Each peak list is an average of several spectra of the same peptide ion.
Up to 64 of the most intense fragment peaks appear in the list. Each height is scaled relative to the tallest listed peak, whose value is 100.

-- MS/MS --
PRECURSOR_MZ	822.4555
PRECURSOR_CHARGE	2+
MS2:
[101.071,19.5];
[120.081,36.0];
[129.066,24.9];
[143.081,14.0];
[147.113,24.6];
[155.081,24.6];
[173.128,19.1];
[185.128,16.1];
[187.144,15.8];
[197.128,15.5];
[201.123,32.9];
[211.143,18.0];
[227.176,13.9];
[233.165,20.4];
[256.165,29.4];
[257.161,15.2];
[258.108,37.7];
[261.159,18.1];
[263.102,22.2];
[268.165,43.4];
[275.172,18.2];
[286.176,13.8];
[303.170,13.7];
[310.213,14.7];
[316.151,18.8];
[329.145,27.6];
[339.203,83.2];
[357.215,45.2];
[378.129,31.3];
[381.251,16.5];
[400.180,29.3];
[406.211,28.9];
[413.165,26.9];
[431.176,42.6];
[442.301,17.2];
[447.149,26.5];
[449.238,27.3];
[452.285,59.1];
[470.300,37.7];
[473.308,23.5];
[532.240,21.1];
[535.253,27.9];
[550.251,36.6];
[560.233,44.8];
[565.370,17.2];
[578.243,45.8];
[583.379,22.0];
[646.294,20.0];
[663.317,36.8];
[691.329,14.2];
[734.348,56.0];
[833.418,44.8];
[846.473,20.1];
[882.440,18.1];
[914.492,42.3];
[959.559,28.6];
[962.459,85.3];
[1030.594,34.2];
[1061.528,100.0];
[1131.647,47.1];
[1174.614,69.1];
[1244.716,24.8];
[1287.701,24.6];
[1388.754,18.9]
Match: AALTLLVEVAQEMQK, secure
Modifications: none
Monoisotopic mass: 1642.8964 Da
Bonds covered: 13 of 14
Protein's organism: Escherichia coli
Order not fixed by the main ion series: none
Fragment annotation: 147.113 = y1, 275.172 = y2, 406.211 = y3, 535.253 = y4, 663.317 = y5, 734.348 = y6, 833.418 = y7, 962.459 = y8, 1061.528 = y9, 1174.614 = y10, 1287.701 = y11, 1388.754 = y12, 143.081 = b2, 256.165 = b3, 357.215 = b4, 470.300 = b5, 583.379 = b6, 257.161 = y2-H2O, 339.203 = b4-H2O, 452.285 = b5-H2O, 565.370 = b6-H2O, 442.301 = a5, 185.128 = int. AL, 227.176 = int. LL, 258.108 = int. QE, 268.165 = int. ALT-H2O, 286.176 = int. ALT, 329.145 = int. AQE, 101.071 = Q immonium

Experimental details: The biological material was derived from Escherichia coli. Peptides were fragmented with HCD.